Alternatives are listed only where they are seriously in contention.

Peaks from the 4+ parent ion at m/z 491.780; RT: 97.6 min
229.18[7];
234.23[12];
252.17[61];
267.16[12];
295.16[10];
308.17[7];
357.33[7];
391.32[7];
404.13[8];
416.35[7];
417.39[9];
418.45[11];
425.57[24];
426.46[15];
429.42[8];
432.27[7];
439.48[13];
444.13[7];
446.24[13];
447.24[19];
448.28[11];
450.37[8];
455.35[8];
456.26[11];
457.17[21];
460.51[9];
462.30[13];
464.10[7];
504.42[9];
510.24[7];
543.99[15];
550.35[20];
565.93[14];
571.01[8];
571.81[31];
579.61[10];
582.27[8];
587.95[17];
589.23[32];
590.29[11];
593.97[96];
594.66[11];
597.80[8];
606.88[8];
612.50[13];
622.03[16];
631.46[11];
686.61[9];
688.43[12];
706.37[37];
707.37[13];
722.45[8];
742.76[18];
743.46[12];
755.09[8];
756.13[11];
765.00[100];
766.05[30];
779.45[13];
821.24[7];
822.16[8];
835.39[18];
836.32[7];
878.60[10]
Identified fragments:
252.17,y2
571.81,b16³⁺
742.76,b14²⁺ or y14²⁺
622.03,y12²⁺
543.99,y10²⁺
462.30,b4-H2O or y4-H2O
779.45,b7
234.23,y2-H2O
878.60,b8
686.61,y13²⁺ or b13²⁺
504.42,b9²⁺
582.27,b11²⁺
722.45,b6
Ranked matches:
* ALER[Label:13C(6)15N(4)]LEGVEGVAHIIDPK[Label:13C(6)15N(2)] (near certain)
Modified residues: a heavy SILAC label on R4 and a heavy SILAC label on K18
Elemental formula: C74[13C]12H144N18[15N]6O27
Monoisotopic mass: 1963.0857 Da
Intensity explained: 22%
Cleavages seen: 6 of 17
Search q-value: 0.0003
Protein match: Cytoplasmic dynein 1 heavy chain 1 (DYNC1H1, Q14204)
Residues: 2240-2257
Measured neutral mass: 1963.091 Da
Stretches of unproven order: A1-E6, G10-V11, A12-D16, P17-K18

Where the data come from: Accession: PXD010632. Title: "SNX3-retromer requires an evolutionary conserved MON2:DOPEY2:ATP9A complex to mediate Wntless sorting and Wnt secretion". Source species: Homo sapiens. Experimental condition: strain: RPE-1; material: cell lysate; extract: GFP nanotrap immunoprecipitation; silac channels: GFP (light), GFP-SNX3 (medium), GFP-SNX12 (heavy). Digestion of the proteins employed trypsin. Peptides were fragmented with CID and the spectra were recorded on LTQ Orbitrap Velos. Expect fragment mass errors of up to 0.5 m/z.